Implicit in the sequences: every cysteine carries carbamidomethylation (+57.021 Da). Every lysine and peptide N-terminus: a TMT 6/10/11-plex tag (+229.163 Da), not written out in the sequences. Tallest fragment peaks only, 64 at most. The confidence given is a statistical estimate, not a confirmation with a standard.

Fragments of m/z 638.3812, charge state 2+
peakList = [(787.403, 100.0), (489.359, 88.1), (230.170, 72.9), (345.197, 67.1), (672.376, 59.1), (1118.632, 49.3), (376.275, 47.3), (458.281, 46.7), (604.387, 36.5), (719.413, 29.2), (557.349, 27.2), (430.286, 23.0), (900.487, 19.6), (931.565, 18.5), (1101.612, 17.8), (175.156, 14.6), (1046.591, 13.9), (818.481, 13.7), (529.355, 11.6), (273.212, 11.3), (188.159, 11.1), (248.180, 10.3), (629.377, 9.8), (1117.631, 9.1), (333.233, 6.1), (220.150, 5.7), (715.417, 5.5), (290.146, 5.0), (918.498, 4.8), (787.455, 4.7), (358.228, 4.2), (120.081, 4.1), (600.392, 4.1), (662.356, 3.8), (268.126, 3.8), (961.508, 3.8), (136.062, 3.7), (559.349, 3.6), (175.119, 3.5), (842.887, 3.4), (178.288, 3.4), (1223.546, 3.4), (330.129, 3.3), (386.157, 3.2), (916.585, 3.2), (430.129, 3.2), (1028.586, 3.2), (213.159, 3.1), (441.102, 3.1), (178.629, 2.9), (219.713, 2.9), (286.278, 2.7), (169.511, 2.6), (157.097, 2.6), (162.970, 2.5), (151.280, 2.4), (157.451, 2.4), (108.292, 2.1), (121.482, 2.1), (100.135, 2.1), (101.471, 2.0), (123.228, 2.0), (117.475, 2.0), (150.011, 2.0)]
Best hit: DLVDDLK
Certainty: 99%
PTMs: only the fixed ones | Elemental formula: C51[13C]8H100N10[15N]2O18 | Share of listed intensity explained: 72% | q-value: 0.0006 | Species: Mus musculus | Precursor neutral mass: 1274.748 Da
Ion assignments:
376.28  y1
489.36  y2
604.39  y3
719.41  y4
818.48  y5
931.57  y6
345.20  b1
458.28  b2
557.35  b3
672.38  b4
787.40  b5
900.49  b6
430.29  a2
529.36  a3
629.38  p-H2O(2+)
213.16  int LV
330.13  int VDD
230.17  intact tag

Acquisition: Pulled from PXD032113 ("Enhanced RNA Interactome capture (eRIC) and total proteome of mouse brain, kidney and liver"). The analysed material came from Mus musculus. Conditions of this sample: strain: C57BL/6J; genotype: wild type. The protease here was trypsin. Spectra were acquired on Orbitrap Fusion Lumos.